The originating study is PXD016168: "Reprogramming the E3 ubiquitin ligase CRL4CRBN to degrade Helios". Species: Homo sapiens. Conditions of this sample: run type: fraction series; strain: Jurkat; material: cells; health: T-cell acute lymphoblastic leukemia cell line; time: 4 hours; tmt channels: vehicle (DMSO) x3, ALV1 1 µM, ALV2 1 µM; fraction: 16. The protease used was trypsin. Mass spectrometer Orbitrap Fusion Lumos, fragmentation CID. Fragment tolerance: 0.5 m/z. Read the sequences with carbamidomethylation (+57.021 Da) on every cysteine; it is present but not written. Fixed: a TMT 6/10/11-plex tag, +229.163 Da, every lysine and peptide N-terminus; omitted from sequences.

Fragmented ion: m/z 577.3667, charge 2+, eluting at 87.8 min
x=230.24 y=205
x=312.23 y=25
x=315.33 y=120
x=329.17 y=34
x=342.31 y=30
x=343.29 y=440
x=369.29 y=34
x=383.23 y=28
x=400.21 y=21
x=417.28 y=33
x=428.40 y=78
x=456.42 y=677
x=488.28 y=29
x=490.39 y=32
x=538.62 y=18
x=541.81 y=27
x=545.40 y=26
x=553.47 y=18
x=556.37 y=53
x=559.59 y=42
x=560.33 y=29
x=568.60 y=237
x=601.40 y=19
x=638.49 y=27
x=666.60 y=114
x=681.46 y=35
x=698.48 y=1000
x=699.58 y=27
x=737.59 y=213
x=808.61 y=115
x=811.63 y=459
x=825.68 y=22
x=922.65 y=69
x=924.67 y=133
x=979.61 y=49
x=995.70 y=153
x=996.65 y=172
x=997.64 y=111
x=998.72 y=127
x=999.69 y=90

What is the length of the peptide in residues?
9 residues long.

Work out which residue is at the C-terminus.
R, that is, arginine.

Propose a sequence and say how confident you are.
LLPLAANGR (99%)

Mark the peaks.
- 315.33: a1
- 329.17: y3-NH3
- 343.29: b1
- 400.21: y4-NH3
- 417.28: y4
- 428.40: a2
- 456.42: b2
- 488.28: y5
- 553.47: b3
- 568.60: p-H2O^2+
- 601.40: y6
- 638.49: a4
- 666.60: b4
- 681.46: y7-NH3
- 698.48: y7
- 699.58: y7 13C
- 737.59: b5
- 808.61: b6
- 811.63: y8
- 922.65: b7
- 979.61: b8

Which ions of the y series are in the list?
y4, y5, y6, y7 and y8.

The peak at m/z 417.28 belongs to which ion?
The peak at m/z 417.28 is the ion y4, which here means the last 4 residues (ANGR), charge 1+.

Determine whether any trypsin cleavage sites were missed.
No missed cleavages.

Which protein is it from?
UPF0598 protein C8orf82 (C8orf82, Q6P1X6), residues 145 to 153.